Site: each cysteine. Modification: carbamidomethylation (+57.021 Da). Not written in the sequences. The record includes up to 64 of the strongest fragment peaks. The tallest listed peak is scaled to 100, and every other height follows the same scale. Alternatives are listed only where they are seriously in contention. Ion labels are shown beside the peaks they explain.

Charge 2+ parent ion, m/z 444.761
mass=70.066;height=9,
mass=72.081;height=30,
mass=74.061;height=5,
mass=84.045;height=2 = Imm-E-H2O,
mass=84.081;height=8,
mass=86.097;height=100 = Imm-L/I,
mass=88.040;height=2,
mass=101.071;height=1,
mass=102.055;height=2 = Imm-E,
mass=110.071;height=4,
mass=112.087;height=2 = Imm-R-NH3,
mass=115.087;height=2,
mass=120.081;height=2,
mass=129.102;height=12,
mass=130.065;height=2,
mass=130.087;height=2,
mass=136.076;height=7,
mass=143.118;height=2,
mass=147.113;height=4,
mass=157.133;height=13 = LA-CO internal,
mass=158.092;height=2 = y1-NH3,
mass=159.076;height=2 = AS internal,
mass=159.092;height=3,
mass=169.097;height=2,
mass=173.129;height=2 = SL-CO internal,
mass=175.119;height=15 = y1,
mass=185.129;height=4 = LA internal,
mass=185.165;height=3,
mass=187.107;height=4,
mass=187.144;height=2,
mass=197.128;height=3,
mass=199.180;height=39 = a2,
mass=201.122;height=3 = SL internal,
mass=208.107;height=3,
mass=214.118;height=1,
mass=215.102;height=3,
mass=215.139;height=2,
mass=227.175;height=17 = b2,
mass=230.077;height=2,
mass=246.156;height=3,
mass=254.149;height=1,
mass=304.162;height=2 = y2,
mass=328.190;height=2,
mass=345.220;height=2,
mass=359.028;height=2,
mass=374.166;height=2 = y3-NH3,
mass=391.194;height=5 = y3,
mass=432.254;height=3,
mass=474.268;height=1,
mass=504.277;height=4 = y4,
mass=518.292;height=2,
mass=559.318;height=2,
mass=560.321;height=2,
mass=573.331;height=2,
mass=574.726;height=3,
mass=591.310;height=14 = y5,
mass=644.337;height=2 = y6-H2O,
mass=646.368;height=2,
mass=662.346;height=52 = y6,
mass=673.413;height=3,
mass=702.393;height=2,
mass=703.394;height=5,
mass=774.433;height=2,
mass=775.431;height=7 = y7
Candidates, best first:
1. LLASLSER (confidence 0.99)
Modified residues: none
Chemical formula: C38H69N11O13
Calculated mass: 887.5076 Da
Bonds covered: 7 of 7
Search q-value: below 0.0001
Protein: Two-component system response regulator (RAM_42805, A0A9R0P634)
Residues: 151-158
Protein's organism: Amycolatopsis mediterranei
Observed mass: 887.507 Da
Order not shown by the fragments: none

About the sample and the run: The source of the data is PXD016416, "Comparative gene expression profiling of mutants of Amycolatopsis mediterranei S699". The specimen is from Amycolatopsis mediterranei S699. Proteins were subjected to digestion with trypsin. The instrument was Q Exactive.